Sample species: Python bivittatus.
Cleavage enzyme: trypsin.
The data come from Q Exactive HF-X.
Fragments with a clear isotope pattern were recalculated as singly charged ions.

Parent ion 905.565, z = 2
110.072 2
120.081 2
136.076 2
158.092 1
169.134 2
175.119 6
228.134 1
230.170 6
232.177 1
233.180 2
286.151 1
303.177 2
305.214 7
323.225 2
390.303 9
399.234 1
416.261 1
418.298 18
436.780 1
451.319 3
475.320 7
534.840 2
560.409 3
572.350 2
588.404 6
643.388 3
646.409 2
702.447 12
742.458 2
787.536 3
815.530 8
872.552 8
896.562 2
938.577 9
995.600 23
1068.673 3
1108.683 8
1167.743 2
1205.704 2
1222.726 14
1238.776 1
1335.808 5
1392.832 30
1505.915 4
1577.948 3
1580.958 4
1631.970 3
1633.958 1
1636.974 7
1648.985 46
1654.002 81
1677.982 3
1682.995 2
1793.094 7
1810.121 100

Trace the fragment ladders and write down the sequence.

The precursor m/z of 905.565 at charge 2+ translates to a neutral mass of 1809.115 Da.

Starting from water plus a proton (19.018), the y series reads from the C-terminus:
y1 175.119: +156.101 = R
y? 303.177: +128.058 = a gap, perhaps Q, or A + G
y? 416.261: +113.084 = L/I
y? 572.350: +156.089 = a gap, perhaps R, or G + V
y? 643.388: +71.038 = A
y? 742.458: +99.070 = V
y? 938.577: +196.119 = a gap, perhaps P + V
y? 995.600: +57.023 = G
y? 1108.683: +113.083 = L/I
y? 1222.726: +114.043 = N
y? 1335.808: +113.082 = L/I
y? 1392.832: +57.024 = G
From the last y ion to the intact peptide (MH+): 417.29 = L/I with the terminal +304.21

b series | from N-terminus | start H+ (1.007):
b1 418.298: +417.291 = L/I with the terminal +304.21
b2 475.320: +57.022 = G
b3 588.404: +113.084 = L/I
b4 702.447: +114.043 = N
b5 815.530: +113.083 = L/I
b6 872.552: +57.022 = G
b8 1068.673: +196.121 = a gap, perhaps P + V
b9 1167.743: +99.070 = V
b10 1238.776: +71.033 = A

Sequence with mass gaps: [TMTpro]-LGLNLG{196.121}VA{156.089}L{128.058}R. L = Leu or Ile.

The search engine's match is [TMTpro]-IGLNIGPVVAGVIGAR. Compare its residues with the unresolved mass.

PV weighs 196.121, for the gap of 196.121.
GV weighs 156.090, for the gap of 156.089.
GA weighs 128.059, for the gap of 128.058.
Total: 1809.116 Da calculated, 1809.115 Da from the precursor.

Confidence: firm, 99%
Identified fragments:
175.119: y1
303.177: y3
416.261: y4
572.350: y6
643.388: y7
742.458: y8
938.577: y10
995.600: y11
1108.683: y12
1222.726: y13
1335.808: y14
1392.832: y15
418.298: b1
475.320: b2
588.404: b3
702.447: b4
815.530: b5
872.552: b6
1068.673: b8
1167.743: b9
1238.776: b10
158.092: y1-17
286.151: y3-17
399.234: y4-17
1205.704: y13-17
390.303: a1
560.409: a3
787.536: a5
896.562: precursor-18^2
1810.121: precursor
228.134: internal-VAG
305.214: tag ion